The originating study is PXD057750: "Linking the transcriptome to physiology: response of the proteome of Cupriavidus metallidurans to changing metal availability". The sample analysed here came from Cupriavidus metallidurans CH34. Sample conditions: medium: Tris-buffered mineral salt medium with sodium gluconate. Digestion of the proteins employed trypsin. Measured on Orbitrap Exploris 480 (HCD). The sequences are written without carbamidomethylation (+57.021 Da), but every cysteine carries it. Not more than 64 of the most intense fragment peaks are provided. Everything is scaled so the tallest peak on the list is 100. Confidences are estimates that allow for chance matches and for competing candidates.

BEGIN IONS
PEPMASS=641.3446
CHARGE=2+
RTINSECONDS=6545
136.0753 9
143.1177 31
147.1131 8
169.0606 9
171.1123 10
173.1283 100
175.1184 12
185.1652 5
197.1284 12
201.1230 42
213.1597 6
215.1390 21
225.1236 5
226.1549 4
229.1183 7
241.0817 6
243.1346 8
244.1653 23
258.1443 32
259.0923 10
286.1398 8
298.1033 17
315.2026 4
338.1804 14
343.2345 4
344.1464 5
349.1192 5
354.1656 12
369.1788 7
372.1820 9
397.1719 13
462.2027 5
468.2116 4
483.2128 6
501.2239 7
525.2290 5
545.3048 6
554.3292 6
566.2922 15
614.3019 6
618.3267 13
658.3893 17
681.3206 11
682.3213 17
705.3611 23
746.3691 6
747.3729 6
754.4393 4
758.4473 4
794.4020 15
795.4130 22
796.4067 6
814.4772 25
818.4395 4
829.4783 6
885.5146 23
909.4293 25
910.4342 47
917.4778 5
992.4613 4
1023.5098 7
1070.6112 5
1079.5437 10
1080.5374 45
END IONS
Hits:
1) AN[-17.0265]EVAGVIEQIR, fair, 70%
Assigned peaks:
- 169.0606: b2
- 175.1184: y1
- 298.1033: b3
- 369.1788: a4
- 397.1719: b4
- 468.2116: b5
- 525.2290: b6
- 545.3048: y4
- 658.3893: y5
- 814.4772: y7
- 885.5146: y8